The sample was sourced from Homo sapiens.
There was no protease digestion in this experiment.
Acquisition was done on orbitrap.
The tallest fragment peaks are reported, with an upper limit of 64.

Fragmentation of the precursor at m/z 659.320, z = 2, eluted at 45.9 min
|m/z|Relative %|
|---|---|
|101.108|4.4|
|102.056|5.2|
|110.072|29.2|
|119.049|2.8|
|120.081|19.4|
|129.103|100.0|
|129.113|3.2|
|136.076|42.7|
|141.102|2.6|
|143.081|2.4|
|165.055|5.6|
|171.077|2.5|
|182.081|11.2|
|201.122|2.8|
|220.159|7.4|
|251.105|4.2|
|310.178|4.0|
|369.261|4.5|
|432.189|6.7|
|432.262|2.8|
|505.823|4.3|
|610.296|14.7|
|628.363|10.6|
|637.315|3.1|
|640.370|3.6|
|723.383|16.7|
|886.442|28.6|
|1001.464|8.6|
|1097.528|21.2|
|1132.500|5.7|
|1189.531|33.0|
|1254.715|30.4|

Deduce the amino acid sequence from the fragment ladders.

Precursor neutral mass is 1316.625 Da (m/z 659.320, charge state 2+).

y series read C-terminus first; origin at water plus a proton (19.018):
y1 182.081: +163.063 = Y
y 610.296: +428.215 = an unread stretch
y 723.383: +113.087 = L/I
y 886.442: +163.059 = Y
y 1001.464: +115.022 = D
y 1132.500: +131.036 = M
y 1189.531: +57.031 = G
From the final y ion to the full peptide (MH+): 128.10 = K

Partial sequence: KGMDYL{428.215}Y. Leu and Ile weigh the same, so both are written L.

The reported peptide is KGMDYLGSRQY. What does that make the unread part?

428.215: GSRQ, 428.213 by calculation
Its calculated mass is 1316.618 Da, and the precursor gives 1316.625.

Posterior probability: 99%
Peak assignments: 182.081 y1, 610.296 y5, 723.383 y6, 886.442 y7, 1001.464 y8, 1132.500 y9, 1189.531 y10, 432.189 b4, 101.108 a1, 129.113 Imm-R, 136.076 Imm-Y